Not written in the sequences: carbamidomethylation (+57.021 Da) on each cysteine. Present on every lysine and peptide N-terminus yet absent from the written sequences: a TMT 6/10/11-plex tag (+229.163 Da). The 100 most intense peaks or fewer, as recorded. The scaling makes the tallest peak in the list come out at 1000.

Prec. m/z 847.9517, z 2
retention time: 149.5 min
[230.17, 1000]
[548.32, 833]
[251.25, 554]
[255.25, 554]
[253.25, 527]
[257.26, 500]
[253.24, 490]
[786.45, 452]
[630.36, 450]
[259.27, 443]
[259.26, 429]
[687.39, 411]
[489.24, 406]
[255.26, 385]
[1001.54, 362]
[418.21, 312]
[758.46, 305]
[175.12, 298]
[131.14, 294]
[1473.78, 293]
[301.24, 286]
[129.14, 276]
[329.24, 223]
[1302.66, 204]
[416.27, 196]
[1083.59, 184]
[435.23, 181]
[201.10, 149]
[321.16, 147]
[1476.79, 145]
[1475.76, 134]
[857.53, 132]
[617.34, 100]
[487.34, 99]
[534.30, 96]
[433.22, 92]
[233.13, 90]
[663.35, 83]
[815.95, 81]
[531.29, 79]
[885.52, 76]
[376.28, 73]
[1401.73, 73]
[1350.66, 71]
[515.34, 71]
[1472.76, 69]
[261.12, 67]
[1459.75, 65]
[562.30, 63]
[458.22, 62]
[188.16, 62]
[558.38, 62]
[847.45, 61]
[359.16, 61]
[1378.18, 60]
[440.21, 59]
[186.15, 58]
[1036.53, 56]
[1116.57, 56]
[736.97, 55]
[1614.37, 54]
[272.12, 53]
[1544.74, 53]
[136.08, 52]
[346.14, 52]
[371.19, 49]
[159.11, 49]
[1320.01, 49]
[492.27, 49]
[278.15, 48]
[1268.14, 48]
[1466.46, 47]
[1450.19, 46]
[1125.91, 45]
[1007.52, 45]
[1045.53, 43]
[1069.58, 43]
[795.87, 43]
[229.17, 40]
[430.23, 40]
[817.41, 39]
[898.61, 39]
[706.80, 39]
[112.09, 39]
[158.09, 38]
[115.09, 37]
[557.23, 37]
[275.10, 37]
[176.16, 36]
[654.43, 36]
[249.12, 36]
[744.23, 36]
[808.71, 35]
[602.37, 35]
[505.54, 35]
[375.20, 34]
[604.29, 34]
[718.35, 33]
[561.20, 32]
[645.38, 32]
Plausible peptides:
1) VSVDGVVM[Oxidation]DLPYR - 99%
Modified residues: oxidation on M8; Chemical formula: C72[13C]4H124N17[15N]O23S; Calculated mass: 1693.8912 Da; Precursor error: -1.4 ppm; Share of listed intensity explained: 49%; Bond coverage: 11 of 12; Neutral mass: 1693.889 Da
Assignments:
immonium R-NH3 112.09
tag reporter 129.14
tag reporter 131.14
immonium Y 136.08
y1-NH3 158.09
y1 175.12
tag ion 230.17
int VDG 272.12
a1 301.24
y2-NH3 321.16
b1 329.24
int SVDG 359.16
int VDGV 371.19
b2 416.27
y3-NH3 418.21
y3 435.23
a3 487.34
b3 515.34
y4-NH3 531.29
y4 548.32
a4 602.37
b4 630.36
y5 663.35
b5 687.39
a6 758.46
b6 786.45
p-CH4SO 2+ 815.95
a7 857.53
b7 885.52
y9-CH4SO 1001.54
b9-CH4SO 1083.59
y10-CH4SO 1116.57
y12-CH4SO 1302.66

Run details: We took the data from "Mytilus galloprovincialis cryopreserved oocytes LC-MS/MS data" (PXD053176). Organism of origin: Mytilus galloprovincialis. Experimental condition: material: oocytes; multiplexed conditions: seawater control, DMSO 1.5 M, ethylene glycol 1.5 M, each cryoprotectant with flash freezing or monitored slow freezing; fraction: 4. Proteolysis: trypsin. MS instrument: LTQ Orbitrap Elite.